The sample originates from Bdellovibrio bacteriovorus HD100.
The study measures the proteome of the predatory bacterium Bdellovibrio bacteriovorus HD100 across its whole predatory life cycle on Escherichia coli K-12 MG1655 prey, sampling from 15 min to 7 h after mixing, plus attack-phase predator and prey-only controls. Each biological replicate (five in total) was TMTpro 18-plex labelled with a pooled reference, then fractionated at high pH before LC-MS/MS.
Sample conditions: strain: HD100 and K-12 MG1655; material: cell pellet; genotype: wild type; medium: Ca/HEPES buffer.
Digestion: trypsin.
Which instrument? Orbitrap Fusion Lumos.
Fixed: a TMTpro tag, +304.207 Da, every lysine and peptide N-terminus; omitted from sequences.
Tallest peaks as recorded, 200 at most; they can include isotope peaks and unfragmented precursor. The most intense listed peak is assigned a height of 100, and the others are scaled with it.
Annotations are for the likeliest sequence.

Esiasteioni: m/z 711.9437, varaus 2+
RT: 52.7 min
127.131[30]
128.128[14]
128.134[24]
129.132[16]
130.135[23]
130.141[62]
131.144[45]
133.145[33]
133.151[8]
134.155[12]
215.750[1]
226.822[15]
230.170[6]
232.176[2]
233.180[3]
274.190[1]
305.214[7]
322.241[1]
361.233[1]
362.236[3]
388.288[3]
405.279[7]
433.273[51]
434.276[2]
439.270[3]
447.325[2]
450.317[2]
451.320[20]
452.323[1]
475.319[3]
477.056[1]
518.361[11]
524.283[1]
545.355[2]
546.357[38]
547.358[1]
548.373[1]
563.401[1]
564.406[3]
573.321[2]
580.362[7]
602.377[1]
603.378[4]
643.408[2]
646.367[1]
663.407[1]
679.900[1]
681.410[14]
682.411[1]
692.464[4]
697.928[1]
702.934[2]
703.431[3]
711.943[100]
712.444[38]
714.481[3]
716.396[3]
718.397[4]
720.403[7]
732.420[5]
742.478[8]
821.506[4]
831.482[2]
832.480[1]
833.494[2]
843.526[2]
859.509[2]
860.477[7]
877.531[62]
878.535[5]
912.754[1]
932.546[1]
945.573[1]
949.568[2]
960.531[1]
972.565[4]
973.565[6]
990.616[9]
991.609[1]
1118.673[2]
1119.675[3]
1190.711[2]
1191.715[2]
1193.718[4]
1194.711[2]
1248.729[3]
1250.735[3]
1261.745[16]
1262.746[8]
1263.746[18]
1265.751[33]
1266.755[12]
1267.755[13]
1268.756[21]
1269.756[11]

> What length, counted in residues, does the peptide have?
7 residues long.

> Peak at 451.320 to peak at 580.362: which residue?
Spacing 129.042 -> glutamate (E), residue mass 129.043.

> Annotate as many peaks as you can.
127.131 = reporter, 128.128 = reporter, 128.134 = reporter, 129.132 = reporter, 130.135 = reporter, 130.141 = reporter, 131.144 = reporter, 133.145 = reporter, 133.151 = reporter, 134.155 = reporter, 305.214 = cleaved tag, 405.279 = a1, 433.273 = b1, 434.276 = b1 M+1, 439.270 = y5++, 451.320 = y1, 452.323 = y1 M+1, 518.361 = a2, 546.357 = b2, 547.358 = b2 M+1, 580.362 = y2, 643.408 = b3, 681.410 = y3, 682.411 = y3 M+1, 702.934 = precursor-H2O++, 703.431 = precursor-NH3++, 711.943 = precursor++, 712.444 = precursor++ M+1, 714.481 = a4, 742.478 = b4, 843.526 = b5, 877.531 = y5, 878.535 = y5 M+1, 972.565 = b6, 990.616 = y6

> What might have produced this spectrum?
QIPVTEK [confident]

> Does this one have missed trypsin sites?
Zero missed sites.

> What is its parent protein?
Hypothetical abductin-like protein (Bd2372, Q6MKL6), residues 17 to 23.

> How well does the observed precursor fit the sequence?
The m/z calculates to 711.9442, so the error is -0.7 ppm.